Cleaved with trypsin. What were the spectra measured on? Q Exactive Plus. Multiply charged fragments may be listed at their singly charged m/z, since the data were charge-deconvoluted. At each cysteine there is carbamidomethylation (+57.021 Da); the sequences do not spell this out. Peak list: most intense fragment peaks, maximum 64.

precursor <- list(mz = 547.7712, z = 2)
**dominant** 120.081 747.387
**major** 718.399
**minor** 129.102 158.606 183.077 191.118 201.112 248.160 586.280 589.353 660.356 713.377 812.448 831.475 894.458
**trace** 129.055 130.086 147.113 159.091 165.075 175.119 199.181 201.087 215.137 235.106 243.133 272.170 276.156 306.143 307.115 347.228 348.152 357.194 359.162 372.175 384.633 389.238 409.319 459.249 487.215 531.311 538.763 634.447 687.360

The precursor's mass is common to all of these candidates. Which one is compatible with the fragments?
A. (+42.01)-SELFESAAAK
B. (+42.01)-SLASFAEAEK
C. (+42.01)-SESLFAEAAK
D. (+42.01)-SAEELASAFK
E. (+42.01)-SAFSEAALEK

E, namely (+42.01)-SAFSEAALEK. The b and y ions that match come to 2 for A, 3 for B, 1 for C, 3 for D and 9 for E.

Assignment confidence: 99%
Identified fragments: 120.08 -> imm F, 747.39 -> y7+, 183.08 -> b2-H2O+, 129.10 -> y1-H2O+, 894.46 -> y8+, 660.36 -> y6+, 201.09 -> b2+, 531.31 -> y5+, 147.11 -> y1+, 235.11 -> int(FS), 538.76 -> precursor-H2O++, 389.24 -> y3+, 306.14 -> int(AFS), 215.14 -> int(LE-CO), 276.16 -> y2+, 243.13 -> int(LE), 130.09 -> y1-NH3+, 348.15 -> b3+